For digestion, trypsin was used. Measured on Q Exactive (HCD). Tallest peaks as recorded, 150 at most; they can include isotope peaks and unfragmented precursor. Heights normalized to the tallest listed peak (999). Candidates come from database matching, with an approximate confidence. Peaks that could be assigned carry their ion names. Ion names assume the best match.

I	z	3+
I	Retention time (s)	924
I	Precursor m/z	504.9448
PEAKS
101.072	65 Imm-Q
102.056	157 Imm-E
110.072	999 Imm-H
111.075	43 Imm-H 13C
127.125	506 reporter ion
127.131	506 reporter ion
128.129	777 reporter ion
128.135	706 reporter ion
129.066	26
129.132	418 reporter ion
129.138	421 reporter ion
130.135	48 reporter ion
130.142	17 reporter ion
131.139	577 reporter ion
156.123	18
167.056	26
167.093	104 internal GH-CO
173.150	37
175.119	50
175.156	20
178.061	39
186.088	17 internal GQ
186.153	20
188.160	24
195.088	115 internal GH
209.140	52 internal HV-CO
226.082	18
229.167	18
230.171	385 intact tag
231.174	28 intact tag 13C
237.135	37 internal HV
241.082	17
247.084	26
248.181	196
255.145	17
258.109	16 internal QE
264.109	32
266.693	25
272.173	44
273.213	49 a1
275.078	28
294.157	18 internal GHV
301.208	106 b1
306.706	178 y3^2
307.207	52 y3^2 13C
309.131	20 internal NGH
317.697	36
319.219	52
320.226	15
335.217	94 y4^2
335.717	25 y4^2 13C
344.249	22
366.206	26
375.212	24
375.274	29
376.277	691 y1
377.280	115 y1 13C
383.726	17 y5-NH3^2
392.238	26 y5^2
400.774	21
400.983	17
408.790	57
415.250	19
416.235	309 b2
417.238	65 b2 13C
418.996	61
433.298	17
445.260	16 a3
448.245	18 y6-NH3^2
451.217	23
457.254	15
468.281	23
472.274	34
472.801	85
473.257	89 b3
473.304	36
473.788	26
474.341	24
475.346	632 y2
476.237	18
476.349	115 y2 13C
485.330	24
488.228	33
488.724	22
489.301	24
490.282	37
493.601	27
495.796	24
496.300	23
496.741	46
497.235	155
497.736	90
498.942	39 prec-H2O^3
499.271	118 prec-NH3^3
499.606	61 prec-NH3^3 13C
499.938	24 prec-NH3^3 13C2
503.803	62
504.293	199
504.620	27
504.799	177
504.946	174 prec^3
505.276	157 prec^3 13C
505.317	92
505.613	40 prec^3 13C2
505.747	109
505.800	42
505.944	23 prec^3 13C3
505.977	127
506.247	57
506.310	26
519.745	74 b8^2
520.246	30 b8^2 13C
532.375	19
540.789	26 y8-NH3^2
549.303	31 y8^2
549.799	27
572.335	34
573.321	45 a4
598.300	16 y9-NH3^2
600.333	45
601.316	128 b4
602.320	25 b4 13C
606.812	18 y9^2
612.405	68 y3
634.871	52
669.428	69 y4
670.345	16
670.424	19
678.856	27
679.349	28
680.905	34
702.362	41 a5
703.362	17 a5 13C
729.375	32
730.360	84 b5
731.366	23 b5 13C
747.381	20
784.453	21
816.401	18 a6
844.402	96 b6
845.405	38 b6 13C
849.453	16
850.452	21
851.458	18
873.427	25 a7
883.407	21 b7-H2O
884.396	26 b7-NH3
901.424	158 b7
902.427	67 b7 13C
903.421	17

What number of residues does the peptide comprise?
10 residues.

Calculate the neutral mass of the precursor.
The neutral mass is 1511.813 Da, from (m/z − 1.00728) × 3.

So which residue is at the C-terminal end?
Lysine (K).

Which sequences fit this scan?
(+229.16)-AN(+0.98)GQENGHVK(+229.16)
How sure: 98%

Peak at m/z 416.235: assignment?
You are looking at b2 at m/z 416.235, which corresponds to the first 2 residues (AN), charge 1+.

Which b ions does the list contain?
b1, b2, b3, b4, b5, b6, b7 and b8.